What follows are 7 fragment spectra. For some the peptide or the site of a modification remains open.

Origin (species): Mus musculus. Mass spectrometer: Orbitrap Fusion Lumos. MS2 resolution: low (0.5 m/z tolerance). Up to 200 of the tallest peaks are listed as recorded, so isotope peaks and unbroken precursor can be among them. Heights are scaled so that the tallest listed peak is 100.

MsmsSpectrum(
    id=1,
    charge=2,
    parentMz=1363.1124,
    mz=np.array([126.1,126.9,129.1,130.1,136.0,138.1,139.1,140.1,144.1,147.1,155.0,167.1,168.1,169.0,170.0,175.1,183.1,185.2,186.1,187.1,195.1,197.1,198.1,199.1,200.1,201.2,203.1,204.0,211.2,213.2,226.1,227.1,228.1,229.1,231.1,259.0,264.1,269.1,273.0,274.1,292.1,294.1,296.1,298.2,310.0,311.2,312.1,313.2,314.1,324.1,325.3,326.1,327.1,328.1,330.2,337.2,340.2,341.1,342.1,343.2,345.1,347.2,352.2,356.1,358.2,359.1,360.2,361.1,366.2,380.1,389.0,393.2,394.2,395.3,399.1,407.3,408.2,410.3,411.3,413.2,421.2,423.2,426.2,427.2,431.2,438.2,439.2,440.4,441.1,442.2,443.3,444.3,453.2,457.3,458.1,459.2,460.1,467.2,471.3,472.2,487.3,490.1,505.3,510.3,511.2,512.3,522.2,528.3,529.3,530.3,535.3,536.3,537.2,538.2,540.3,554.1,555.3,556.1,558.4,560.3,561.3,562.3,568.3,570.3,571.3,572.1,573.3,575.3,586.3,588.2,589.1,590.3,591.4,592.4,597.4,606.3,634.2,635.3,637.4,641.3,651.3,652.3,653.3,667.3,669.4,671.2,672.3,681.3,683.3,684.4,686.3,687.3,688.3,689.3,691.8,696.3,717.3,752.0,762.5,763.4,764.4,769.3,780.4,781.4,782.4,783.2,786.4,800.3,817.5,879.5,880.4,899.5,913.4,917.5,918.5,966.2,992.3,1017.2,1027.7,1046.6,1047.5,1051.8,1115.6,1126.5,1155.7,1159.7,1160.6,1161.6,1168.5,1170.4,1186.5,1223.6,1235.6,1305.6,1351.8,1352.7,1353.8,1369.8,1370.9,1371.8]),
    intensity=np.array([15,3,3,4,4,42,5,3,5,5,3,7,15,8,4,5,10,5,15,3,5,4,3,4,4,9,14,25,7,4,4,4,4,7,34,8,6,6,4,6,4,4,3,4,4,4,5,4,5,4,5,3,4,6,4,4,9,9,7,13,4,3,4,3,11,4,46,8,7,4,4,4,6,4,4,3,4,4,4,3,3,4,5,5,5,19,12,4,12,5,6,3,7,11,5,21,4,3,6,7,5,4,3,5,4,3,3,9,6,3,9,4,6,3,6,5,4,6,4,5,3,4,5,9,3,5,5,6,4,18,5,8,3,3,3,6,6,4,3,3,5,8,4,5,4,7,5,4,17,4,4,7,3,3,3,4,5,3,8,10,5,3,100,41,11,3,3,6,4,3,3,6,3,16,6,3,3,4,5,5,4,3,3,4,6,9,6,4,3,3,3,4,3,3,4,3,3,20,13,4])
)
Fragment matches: y1-H2O at 129.1, y1-NH3 at 130.1, y1 at 147.1, a2 at 203.1, b2-H2O at 213.2, b2 at 231.1, y3-H2O at 325.3, y3 at 343.2, b3 at 360.2, b3 iso1 at 361.1, a4 at 431.2, b4-H2O at 441.1, b4-H2O iso1 at 442.2, y4 at 457.3, b4 at 459.2, b4 iso1 at 460.1, a5 at 560.3, b5-H2O at 570.3, b5-H2O iso1 at 571.3, y5 at 586.3, b5 at 588.2, b5 iso1 at 589.1, b6-H2O at 669.4, y6 at 683.3, y6 iso1 at 684.4, b6 at 687.3, b6 iso1 at 688.3, y7-NH3 at 763.4, y7-NH3 iso1 at 764.4, y7 at 780.4, y7 iso1 at 781.4, y8-H2O at 899.5, y8 at 917.5, y8 iso1 at 918.5, y9 at 1046.6, y10 at 1159.7, y10 iso1 at 1160.6, y12-H2O at 1351.8, y12 at 1369.8, y12 iso1 at 1370.9
Best candidate: TEEVEVES[+79.9663]EEDPILEHPPENPVK
Probability correct: 0.99

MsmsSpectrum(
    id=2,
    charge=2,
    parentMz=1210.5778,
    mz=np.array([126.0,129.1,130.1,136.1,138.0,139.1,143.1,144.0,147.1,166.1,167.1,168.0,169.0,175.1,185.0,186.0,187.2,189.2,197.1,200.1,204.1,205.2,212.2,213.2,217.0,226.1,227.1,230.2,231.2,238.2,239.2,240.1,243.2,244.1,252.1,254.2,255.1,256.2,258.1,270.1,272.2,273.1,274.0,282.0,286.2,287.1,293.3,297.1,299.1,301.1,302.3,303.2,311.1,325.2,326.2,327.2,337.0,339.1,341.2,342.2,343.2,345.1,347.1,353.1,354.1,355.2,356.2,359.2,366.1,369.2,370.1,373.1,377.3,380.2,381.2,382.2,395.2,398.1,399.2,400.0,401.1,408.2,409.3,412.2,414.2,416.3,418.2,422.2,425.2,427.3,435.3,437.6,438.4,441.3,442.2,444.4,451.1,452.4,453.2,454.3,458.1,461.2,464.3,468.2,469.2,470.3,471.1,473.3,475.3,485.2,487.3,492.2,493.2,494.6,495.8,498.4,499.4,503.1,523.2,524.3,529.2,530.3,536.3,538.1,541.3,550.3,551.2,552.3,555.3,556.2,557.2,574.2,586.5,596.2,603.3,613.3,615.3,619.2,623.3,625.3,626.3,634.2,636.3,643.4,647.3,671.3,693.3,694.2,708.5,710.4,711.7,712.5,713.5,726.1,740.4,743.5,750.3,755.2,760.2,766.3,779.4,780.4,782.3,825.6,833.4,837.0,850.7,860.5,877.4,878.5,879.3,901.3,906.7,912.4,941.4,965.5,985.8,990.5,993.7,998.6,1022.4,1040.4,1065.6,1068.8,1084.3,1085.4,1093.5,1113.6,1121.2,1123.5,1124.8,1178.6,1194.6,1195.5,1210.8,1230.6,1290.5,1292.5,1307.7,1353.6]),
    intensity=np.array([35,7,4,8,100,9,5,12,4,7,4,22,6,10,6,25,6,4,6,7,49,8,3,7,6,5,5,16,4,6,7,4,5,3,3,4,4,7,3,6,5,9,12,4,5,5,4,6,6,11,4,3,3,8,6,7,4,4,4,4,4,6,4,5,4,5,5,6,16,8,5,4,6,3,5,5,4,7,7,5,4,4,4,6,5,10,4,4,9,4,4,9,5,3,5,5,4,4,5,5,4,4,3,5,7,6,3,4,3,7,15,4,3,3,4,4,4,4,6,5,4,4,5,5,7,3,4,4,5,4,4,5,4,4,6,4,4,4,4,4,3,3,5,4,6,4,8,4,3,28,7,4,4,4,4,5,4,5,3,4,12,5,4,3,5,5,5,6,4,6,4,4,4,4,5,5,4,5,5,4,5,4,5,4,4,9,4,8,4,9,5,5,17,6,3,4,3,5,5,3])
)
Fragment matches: y1 at 175.1, b4 at 416.3, y3 at 425.2, b5-H2O at 469.2, b5 at 487.3, y5 at 613.3, y6 at 710.4, y7-H3PO4 at 779.4, y7-H3PO4 iso1 at 780.4, y7 at 877.4, y8-H3PO4 at 878.5, y8-H3PO4 iso1 at 879.3, y9-H3PO4 at 965.5, y11-H3PO4 at 1123.5, y12-H3PO4 at 1194.6, y12-H3PO4 iso1 at 1195.5, y13-H3PO4 at 1307.7
Best candidate: ADTQAVSSPASLATGSVS[+79.9663]PSTHLR
Probability correct: 0.90

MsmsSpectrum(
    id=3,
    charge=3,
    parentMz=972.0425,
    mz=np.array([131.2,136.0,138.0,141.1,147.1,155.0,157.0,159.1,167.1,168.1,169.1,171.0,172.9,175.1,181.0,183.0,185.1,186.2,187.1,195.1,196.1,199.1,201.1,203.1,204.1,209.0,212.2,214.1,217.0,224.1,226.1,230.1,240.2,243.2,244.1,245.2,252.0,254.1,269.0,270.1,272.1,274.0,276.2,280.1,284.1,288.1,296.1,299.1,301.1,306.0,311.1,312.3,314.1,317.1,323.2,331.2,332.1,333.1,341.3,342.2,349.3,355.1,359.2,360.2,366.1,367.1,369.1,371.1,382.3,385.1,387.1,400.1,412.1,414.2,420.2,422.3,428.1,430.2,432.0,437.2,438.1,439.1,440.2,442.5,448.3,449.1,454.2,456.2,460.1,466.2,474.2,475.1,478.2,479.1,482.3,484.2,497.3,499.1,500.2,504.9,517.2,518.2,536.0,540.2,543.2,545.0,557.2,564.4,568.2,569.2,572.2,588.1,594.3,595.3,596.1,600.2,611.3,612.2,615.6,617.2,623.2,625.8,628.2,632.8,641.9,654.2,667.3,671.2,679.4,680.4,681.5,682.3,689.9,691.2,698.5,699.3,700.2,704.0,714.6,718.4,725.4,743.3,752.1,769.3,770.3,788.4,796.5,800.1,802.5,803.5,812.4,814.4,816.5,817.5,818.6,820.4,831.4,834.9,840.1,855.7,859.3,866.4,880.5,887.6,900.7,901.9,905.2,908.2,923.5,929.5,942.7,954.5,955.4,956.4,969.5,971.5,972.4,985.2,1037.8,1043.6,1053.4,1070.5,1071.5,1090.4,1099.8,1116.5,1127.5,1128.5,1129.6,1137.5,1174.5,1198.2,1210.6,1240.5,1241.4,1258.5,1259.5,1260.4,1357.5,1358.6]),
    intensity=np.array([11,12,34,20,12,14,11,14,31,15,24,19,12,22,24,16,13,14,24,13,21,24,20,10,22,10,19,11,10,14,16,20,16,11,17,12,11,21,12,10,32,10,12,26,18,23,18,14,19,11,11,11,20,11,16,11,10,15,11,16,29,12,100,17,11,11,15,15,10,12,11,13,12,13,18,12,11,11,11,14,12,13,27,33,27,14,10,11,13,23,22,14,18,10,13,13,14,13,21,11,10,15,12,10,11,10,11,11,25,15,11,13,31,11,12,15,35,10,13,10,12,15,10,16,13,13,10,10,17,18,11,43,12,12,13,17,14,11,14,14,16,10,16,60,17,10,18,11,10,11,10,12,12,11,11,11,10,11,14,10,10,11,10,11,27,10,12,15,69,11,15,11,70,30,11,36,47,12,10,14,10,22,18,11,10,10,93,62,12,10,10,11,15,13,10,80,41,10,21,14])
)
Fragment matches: b2-H3PO4 at 171.0, y1 at 175.1, b2 at 269.0, y2 at 272.1, b4-H3PO4 at 355.1, y3 at 359.2, y3 iso1 at 360.2, b3 at 366.1, y4 at 474.2, b5-H3PO4 at 484.2, y5-NH3 at 594.3, y5-NH3 iso1 at 595.3, y5 at 611.3, y6 at 682.3, b8-H3PO4 at 743.3, y7 at 769.3, y7 iso1 at 770.3, y17(2+) at 887.6, y9 at 955.4, y9 iso1 at 956.4, y10 at 1070.5, y10 iso1 at 1071.5, y11 at 1127.5, y11 iso1 at 1128.5, y12-H2O at 1240.5, y12-H2O iso1 at 1241.4, y12 at 1258.5, y12 iso1 at 1259.5, y13 at 1357.5, y13 iso1 at 1358.6
Best candidate: TS[+79.9663]PSEGAMANDESAEVMGDGESAHDSPR
Probability correct: 0.75
Close rivals: TSPSEGAMANDES[+79.9663]AEVMGDGESAHDSPR (0.10); TSPS[+79.9663]EGAMANDESAEVMGDGESAHDSPR (0.10)
The site of the modification is ambiguous.

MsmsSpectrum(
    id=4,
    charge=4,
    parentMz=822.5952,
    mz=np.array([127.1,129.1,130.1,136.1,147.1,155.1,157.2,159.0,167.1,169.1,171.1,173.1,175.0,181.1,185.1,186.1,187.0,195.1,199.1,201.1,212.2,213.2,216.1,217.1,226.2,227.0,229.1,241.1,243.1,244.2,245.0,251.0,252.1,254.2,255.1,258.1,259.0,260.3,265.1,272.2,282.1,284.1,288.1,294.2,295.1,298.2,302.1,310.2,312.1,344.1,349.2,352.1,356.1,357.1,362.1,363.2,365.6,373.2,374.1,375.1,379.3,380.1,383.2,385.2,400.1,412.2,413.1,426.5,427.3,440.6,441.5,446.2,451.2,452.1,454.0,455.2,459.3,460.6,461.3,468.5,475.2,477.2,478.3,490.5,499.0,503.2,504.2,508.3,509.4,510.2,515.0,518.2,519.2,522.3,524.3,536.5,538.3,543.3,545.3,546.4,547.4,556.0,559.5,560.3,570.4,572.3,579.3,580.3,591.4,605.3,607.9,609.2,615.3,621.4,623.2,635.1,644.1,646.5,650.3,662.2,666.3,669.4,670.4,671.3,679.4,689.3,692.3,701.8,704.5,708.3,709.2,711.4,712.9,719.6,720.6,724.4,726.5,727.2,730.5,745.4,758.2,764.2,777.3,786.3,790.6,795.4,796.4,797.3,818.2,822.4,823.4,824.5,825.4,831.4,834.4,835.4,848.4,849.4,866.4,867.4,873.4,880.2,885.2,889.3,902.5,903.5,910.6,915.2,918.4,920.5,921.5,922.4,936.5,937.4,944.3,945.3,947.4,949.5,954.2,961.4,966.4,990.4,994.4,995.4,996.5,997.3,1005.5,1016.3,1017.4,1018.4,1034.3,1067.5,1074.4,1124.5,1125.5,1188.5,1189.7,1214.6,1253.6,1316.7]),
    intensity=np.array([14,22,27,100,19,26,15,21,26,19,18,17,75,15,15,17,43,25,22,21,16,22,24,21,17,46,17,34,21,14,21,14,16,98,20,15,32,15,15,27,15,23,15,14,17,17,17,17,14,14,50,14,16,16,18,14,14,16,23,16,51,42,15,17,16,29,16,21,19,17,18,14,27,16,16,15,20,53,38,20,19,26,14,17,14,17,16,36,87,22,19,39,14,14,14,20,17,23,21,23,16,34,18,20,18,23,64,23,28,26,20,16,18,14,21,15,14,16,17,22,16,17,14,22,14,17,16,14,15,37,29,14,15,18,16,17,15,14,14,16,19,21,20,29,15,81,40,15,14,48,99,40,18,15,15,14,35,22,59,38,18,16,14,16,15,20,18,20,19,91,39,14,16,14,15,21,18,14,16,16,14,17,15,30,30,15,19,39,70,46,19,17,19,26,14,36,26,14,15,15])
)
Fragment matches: none made
Best candidate: no peptide assigned

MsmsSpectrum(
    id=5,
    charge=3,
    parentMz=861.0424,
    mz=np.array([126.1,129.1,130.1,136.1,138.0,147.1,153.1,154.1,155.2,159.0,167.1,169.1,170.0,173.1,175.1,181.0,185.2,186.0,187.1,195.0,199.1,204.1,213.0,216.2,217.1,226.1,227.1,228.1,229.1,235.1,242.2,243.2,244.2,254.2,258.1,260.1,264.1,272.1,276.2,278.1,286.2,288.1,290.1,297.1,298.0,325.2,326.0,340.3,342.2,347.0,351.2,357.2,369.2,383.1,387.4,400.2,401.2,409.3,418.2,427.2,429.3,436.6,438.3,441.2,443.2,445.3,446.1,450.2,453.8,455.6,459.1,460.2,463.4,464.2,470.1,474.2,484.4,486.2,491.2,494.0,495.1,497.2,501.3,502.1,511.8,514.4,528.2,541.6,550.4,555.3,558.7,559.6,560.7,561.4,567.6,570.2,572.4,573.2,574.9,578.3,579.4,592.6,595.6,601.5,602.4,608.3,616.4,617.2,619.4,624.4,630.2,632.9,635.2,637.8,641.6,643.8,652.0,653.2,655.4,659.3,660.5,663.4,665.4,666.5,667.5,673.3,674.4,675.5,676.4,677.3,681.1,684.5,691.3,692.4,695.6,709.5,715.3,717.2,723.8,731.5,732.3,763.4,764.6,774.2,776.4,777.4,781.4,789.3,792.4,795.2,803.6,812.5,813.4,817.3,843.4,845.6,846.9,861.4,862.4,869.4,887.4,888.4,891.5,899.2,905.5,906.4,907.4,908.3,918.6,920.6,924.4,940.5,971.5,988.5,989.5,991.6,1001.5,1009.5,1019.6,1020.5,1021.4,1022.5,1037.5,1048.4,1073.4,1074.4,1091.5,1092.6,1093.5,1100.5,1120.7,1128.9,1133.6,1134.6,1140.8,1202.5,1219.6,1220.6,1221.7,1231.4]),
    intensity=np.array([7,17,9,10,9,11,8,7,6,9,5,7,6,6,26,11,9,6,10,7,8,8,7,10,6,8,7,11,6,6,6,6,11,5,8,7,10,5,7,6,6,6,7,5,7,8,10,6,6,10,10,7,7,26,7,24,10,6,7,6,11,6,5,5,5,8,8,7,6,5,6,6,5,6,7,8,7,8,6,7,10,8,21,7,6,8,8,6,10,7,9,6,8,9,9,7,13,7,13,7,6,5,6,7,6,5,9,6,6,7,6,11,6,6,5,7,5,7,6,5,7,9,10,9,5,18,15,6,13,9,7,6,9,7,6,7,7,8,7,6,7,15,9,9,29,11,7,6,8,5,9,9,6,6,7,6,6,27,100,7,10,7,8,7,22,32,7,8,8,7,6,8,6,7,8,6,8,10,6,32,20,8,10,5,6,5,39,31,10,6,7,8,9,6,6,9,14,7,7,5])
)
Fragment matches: y1 at 175.1, b4-H3PO4 at 325.2, b3 at 326.0, y3 at 400.2, y4 at 501.3, y4 iso1 at 502.1, y5 at 572.4, b6-H3PO4 at 578.3, b12(2+) at 616.4, y6 at 673.3, y7 at 776.4, y7 iso1 at 777.4, b15(2+) at 781.4, y8 at 905.5, y9 at 1020.5, y9 iso1 at 1021.4, y10 or b21(2+) at 1091.5, y11 at 1219.6, y11 iso1 at 1220.6
Best candidate: SGT[+79.9663]PPRPGSVTNMQADECTATPQR
Probability correct: 0.80
Close rivals: S[+79.9663]GTPPRPGSVTNMQADECTATPQR (0.15)
The site of the modification is ambiguous.

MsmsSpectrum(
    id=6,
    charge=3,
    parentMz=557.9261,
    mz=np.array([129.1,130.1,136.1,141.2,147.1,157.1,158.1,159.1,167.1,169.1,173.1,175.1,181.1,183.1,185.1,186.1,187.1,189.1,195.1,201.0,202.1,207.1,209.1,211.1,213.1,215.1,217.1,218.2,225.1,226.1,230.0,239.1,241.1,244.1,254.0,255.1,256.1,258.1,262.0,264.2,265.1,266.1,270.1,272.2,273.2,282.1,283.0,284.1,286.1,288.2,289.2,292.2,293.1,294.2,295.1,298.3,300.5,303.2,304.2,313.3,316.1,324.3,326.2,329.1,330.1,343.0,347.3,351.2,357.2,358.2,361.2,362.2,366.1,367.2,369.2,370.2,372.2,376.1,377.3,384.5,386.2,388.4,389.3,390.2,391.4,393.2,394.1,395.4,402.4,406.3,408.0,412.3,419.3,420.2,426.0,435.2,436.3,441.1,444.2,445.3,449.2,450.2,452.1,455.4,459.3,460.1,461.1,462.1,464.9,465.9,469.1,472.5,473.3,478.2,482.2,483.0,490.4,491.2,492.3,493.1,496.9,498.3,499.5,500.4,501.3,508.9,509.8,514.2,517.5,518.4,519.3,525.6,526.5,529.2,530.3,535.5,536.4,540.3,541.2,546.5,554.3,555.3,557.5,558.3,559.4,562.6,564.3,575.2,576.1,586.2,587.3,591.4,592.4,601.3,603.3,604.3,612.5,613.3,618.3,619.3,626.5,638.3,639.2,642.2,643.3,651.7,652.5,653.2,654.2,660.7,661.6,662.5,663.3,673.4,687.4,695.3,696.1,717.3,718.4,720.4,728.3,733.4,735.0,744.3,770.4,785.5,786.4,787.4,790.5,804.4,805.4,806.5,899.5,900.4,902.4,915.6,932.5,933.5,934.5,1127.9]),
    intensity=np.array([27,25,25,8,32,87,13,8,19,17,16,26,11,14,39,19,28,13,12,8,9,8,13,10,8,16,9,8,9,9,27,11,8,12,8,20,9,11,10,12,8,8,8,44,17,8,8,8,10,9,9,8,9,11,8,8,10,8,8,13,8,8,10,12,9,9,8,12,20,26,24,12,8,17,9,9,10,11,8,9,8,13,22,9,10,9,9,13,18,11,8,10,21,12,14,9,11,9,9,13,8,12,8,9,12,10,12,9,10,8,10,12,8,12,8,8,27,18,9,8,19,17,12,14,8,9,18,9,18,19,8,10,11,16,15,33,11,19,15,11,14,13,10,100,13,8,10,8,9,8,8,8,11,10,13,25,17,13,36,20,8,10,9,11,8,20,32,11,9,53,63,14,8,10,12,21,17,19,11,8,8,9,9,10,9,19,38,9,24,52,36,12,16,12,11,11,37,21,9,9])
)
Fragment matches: a2 or y1-H2O at 157.1, y1 at 175.1, b2 at 185.1, y2 at 272.2, b3 at 282.1, y3 at 419.3, y4 at 490.4, y9(2+) at 535.5, y11(2+) at 612.5, y5 at 618.3, y7 at 804.4, y8 at 932.5, y8 iso1 at 933.5
Best candidate: SPPS[+79.9663]PGHQSVQAFPR
Probability correct: 0.95

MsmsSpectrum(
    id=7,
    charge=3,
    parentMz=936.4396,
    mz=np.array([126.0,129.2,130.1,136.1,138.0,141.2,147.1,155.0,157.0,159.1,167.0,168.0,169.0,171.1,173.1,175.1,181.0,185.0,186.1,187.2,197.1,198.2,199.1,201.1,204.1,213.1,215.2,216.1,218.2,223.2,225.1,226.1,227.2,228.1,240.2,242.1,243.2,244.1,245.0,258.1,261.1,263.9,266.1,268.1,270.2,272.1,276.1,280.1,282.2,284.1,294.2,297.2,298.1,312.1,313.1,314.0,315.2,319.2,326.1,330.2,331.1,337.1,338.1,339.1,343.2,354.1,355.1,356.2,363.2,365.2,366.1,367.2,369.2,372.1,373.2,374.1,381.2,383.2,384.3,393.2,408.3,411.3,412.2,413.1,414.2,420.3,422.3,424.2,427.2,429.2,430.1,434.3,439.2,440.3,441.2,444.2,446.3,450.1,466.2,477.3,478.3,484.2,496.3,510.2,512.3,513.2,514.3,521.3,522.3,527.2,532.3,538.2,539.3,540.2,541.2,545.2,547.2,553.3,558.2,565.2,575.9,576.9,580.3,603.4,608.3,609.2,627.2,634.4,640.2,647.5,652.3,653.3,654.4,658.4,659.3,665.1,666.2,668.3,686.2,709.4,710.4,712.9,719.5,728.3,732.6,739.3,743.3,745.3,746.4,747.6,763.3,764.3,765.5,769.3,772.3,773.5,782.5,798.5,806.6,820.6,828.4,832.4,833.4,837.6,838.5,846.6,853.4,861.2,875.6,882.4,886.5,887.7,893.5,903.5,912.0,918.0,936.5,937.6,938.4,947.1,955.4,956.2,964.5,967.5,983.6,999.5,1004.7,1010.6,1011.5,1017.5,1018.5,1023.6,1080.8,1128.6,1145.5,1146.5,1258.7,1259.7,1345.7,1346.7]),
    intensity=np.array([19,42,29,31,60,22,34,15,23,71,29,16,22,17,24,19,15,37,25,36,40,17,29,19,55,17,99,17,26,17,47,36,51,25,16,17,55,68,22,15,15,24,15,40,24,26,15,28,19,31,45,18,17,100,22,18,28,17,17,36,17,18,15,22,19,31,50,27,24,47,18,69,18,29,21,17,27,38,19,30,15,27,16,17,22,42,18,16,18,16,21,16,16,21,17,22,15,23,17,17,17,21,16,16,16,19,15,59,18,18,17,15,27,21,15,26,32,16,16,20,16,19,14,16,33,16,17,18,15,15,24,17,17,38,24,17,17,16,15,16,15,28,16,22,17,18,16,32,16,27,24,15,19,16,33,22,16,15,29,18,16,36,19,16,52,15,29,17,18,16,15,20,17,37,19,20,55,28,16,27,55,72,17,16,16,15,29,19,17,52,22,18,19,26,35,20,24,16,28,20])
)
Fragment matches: y1-H2O at 129.2, y1 at 147.1, a2 at 215.2, y2 at 218.2, b2-H2O at 225.1, b2 at 243.2, b3-H2O at 312.1, y3 at 319.2, b3 at 330.2, y4 at 420.3, b4 at 429.2, y5 at 521.3, y5 iso1 at 522.3, b5-H2O at 539.3, y6 at 658.4, y7 at 745.3, y7 iso1 at 746.4, y15(2+) at 772.3, y8 at 832.4, y8 iso1 at 833.4, y9 at 903.5, y18(2+) at 956.2, y10-H2O at 999.5, y10 at 1017.5, y10 iso1 at 1018.5, y11-NH3 at 1128.6, y11 at 1145.5, y11 iso1 at 1146.5, y12 at 1258.7, y12 iso1 at 1259.7, y13 at 1345.7, y13 iso1 at 1346.7
Best candidate: ELSVQDQPSLS[+79.9663]PTSLQNASSHTTTAK
Probability correct: 0.85
Close rivals: ELSVQDQPSLSPT[+79.9663]SLQNASSHTTTAK (0.05); ELSVQDQPS[+79.9663]LSPTSLQNASSHTTTAK (0.05)
The site of the modification is ambiguous.